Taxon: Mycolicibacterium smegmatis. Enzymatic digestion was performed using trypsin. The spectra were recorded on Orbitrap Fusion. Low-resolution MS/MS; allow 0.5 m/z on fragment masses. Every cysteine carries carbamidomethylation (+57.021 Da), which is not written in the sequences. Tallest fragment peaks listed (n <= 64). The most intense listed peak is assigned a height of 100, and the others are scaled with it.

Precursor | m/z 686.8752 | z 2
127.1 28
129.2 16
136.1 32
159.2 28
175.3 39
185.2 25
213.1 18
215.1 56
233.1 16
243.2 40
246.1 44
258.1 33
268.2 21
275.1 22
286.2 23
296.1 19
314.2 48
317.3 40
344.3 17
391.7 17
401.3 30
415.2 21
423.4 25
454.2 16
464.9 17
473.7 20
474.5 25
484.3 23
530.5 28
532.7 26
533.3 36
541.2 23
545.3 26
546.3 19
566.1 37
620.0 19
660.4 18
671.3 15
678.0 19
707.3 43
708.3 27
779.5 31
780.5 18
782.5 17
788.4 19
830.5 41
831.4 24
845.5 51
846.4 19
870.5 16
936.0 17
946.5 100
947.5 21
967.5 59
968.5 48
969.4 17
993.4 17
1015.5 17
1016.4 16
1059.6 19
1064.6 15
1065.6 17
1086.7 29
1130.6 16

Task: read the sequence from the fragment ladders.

Given a precursor m/z of 686.8752 and a charge of 2+, the neutral mass equals 1371.736 Da.

y ions, from the C-terminus, starting at water plus a proton (19.018):
y1 175.3: +156.3 = R
y2 246.1: +70.8 = A
y3 317.3: +71.2 = A
y5 545.3: +228.0 = tentatively D + L/I, or E + V, or M + P, or N + N, order unknown
y6 660.4: +115.1 = D
y7 788.4: +128.0 = K/Q
y8 845.5: +57.1 = G
y9 946.5: +101.0 = T
y10 1059.6: +113.1 = L/I
y11 1130.6: +71.0 = A
Subtracting the last y ion from MH+: 242.1 = tentatively E + L/I, or K/Q + N, order unknown

b series read N-terminus first; origin at a proton (1.007):
b2 243.2: +242.2 = tentatively E + L/I, or K/Q + N, order unknown
b3 314.2: +71.0 = A

Sequence with mass gaps: {242.2}ALTG(K/Q)D{228.0}AAR. Mass does not tell L from I, so L stands for either.

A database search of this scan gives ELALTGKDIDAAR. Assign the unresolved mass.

Gap 242.2 -> EL (242.127)
Gap 228.0 -> ID (228.111)
Whole peptide: calculated 1371.736 Da, measured 1371.736.

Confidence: 0.99
Fragment assignments: y1 at 175.3 | a2 at 215.1 | b2 at 243.2 | y2 at 246.1 | a3 at 286.2 | b3-H2O at 296.1 | b3 at 314.2 | y3 at 317.3 | y8²⁺ at 423.4 | y9²⁺ at 473.7 | y10²⁺ at 530.5 | y5 at 545.3 | y11²⁺ at 566.1 | y6 at 660.4 | p-H2O²⁺ at 678.0 | y7 at 788.4 | y8 at 845.5 | y8 M+1 at 846.4 | y9 at 946.5 | y9 M+1 at 947.5 | y10 at 1059.6 | y11 at 1130.6